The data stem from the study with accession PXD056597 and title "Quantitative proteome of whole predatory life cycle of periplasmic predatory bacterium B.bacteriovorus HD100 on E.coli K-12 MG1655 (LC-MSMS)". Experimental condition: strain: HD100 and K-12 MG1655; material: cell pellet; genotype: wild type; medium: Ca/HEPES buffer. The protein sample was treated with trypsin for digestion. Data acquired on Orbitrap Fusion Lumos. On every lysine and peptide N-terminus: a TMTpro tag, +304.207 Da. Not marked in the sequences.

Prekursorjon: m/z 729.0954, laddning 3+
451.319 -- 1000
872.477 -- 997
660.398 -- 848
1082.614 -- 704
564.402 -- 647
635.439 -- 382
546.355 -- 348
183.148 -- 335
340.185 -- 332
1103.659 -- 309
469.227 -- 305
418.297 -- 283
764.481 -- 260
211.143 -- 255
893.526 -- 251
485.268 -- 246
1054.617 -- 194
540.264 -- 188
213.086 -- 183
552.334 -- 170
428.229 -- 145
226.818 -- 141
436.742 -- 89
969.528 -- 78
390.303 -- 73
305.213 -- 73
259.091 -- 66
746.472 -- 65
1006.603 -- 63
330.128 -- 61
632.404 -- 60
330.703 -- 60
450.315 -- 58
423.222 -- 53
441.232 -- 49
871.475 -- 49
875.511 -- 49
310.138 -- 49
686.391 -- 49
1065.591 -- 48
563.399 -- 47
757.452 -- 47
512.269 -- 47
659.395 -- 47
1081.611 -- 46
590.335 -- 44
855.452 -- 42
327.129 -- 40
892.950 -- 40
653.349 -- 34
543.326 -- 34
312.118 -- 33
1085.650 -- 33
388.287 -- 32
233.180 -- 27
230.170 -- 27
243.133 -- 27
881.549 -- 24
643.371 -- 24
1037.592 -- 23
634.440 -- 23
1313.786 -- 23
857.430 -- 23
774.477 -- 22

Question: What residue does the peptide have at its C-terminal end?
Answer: It is lysine (K).

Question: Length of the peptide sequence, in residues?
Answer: 14 amino acid residues.

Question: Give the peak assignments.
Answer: 451.32 [y1], 872.48 [b5], 660.40 [b3], 1082.61 [b7], 564.40 [y2], 635.44 [y3], 546.36 [b2], 183.15 [internal PL-CO], 340.19 [internal PLE], 1103.66 [y7], 469.23 [internal PLEE], 418.30 [b1], 764.48 [y4], 211.14 [internal PL], 893.53 [y5], 1054.62 [a7], 540.26 [internal PLEEA], 213.09 [internal PD], 552.33 [y7^2], 969.53 [b6], 390.30 [a1], 305.21 [intact tag], 259.09 [internal EE], 746.47 [y4-H2O], 1006.60 [y6], 330.13 [internal EEA], 632.40 [a3], 423.22 [internal PDPL], 875.51 [y5-H2O], 310.14 [internal PDP], 1065.59 [b7-NH3], 757.45 [b4], 855.45 [b5-NH3], 327.13 [internal NPD], 653.35 [internal PLEEAI], 543.33 [y7-H2O^2], 312.12 [internal EEA-H2O], 1085.65 [y7-H2O], 243.13 [internal LE], 643.37 [b3-NH3], 1313.79 [y9]

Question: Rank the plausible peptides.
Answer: IQNPDPLPLEEAIK 99%

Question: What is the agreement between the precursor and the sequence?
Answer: Compared with the calculated m/z (729.0956), the error amounts to -0.3 ppm.